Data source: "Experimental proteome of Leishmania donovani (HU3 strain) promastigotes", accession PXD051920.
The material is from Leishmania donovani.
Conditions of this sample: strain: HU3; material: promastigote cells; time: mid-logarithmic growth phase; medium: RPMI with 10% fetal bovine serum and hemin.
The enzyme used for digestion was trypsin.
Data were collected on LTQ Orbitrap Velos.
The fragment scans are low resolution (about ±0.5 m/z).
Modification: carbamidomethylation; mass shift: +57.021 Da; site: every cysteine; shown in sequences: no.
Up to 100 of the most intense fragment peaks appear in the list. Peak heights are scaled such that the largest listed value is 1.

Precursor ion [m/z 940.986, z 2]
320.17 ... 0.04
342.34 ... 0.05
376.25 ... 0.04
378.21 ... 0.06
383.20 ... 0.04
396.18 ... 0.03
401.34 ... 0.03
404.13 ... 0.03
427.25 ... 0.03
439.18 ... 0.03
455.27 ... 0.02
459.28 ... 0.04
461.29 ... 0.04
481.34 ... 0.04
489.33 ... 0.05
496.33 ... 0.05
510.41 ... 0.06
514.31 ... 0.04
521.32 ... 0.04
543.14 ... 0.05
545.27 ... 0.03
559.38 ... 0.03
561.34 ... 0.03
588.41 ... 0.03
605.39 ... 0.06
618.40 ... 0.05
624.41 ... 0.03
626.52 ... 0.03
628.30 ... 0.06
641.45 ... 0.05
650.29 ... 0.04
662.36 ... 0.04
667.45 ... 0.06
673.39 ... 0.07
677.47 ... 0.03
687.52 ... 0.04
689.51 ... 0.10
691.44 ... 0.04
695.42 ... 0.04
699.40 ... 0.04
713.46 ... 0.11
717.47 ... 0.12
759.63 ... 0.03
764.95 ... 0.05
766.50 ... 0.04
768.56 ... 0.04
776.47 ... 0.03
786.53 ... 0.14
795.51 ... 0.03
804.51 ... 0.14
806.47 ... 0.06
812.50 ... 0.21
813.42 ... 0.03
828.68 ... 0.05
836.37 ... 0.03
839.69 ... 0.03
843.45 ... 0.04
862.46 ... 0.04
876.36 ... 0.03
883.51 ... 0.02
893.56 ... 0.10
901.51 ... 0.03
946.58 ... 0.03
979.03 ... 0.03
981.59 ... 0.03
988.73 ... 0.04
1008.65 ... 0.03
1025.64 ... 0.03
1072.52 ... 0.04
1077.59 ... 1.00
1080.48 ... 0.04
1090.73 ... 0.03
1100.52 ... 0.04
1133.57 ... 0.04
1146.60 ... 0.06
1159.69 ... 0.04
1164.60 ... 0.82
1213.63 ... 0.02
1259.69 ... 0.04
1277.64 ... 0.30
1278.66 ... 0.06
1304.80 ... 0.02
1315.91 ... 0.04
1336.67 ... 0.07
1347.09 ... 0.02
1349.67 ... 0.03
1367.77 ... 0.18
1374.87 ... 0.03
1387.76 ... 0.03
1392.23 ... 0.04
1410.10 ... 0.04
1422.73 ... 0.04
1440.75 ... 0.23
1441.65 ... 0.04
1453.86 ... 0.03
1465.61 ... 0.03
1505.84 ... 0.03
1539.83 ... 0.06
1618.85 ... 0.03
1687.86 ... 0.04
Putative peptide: LLDVYLSPSSSDDLQTK (confidence 99%)
Modifications: none
Chemical formula: C82H133N19O31
Bond coverage: 10 of 16
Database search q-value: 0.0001
Source protein: Sperm-associated antigen 6 (CGC20_31380, A0A3Q8IEY0)
Location: 383-399
Organism: Leishmania donovani
Precursor neutral mass: 1879.957 Da
Residues the ladder does not order: L1-D3, S11-D13, Q15-K17
Matched peaks:
ion	m/z
y3	376.25
y4	489.33
y7	806.47
y8	893.56
y10	1077.59
y11	1164.60
y12	1277.64
y13	1440.75
y14	1539.83
b3	342.34
b6	717.47
b7	804.51
b8	901.51
b9	988.73
b14	1505.84
y11-H2O	1146.60
y13-H2O	1422.73
b6-H2O	699.40
b7-H2O	786.53
b8-H2O	883.51
a6	689.51
a7	776.47
y12 13C	1278.66
y13 13C	1441.65